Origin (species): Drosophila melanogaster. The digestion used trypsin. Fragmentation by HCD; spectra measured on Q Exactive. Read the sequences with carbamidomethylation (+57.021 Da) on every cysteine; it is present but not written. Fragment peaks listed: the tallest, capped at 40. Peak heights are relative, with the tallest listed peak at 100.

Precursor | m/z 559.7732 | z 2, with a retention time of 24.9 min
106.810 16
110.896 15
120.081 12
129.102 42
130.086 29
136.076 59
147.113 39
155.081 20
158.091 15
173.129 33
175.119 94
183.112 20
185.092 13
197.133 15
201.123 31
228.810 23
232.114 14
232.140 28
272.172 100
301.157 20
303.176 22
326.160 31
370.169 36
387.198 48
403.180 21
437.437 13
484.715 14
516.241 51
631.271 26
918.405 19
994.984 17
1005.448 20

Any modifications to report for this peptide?
Modifications to report: none.

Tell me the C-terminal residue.
That is arginine (R).

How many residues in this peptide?
Residue count: 10.

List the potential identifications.
LSSSLDEPDR
Confidence: 0.90
Runners-up: n/a

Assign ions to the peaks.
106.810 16 unassigned
110.896 15 unassigned
120.081 12 unassigned
129.102 42 unassigned
130.086 29 unassigned
136.076 59 unassigned
147.113 39 unassigned
155.081 20 unassigned
158.091 15 y1-NH3
173.129 33 a2
175.119 94 y1
183.112 20 b2-H2O
185.092 13 unassigned
197.133 15 unassigned
201.123 31 b2
228.810 23 unassigned
232.114 14 unassigned
232.140 28 unassigned
272.172 100 unassigned
301.157 20 unassigned
303.176 22 unassigned
326.160 31 unassigned
370.169 36 y3-NH3
387.198 48 y3
403.180 21 SSLD internal
437.437 13 unassigned
484.715 14 unassigned
516.241 51 y4
631.271 26 y5
918.405 19 unassigned
994.984 17 unassigned
1005.448 20 y9

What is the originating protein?
Proteasome-associated protein ECM29 homolog (CG8858, Q9V677), residues 1576 to 1585.

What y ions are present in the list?
y1, y3, y4, y5 and y9.

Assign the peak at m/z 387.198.
The ion y3 gives the peak at m/z 387.198; it corresponds to the last 3 residues (PDR), charge 1+.